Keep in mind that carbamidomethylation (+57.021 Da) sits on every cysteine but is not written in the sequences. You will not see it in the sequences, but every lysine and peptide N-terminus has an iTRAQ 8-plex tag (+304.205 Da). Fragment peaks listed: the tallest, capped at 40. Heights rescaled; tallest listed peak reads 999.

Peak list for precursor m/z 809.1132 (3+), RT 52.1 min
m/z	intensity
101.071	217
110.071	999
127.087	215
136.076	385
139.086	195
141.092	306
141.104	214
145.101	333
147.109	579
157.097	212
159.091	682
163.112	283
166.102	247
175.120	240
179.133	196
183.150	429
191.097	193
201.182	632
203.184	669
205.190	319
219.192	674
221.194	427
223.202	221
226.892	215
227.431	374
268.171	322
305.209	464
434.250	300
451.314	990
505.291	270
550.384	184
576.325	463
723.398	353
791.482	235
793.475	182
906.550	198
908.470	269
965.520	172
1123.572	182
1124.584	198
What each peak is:
| m/z | ion |
|---|---|
| 451.314 | y1+ +K |
| 550.384 | y2+ +V |
| 793.475 | y4+ +NE |
| 906.550 | y5+ +L |
| 434.250 | b1+ +E |
| 505.291 | b2+ +A |
| 576.325 | b3+ +A |
| 723.398 | b4+ +F |
| 908.470 | b6+ +GQ |
| 1123.572 | b9+ +GTG |
| 101.071 | Imm-Q |
| 159.091 | Imm-W |
| 305.209 | tag ion |
| 1124.584 | b9+ iso1 |
Putative peptide: EAAFGQGTGPIWLNEVK 0.99
Theoretical neutral mass: 2424.3263 Da; Matched intensity: 35%; Precursor neutral mass: 2424.318 Da; Residues whose order the peaks leave open: G5-Q6, G7-G9, P10-W12, N14-E15

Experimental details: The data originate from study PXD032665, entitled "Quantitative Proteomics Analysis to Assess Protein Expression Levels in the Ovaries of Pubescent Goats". Species sampled: Capra hircus. The study compares ovarian protein abundance between prepubertal and pubertal goats of an indigenous breed to find proteins linked to puberty onset. Left ovaries from three prepubertal and three pubertal goats were labelled with iTRAQ, pooled and analysed together by LC-MS/MS. Conditions of this sample: strain: Anhui white goat; material: ovary; itraq mix: prepubertal and pubertal ovaries. Digestion of the proteins employed trypsin. Analysis was carried out on Q Exactive HF.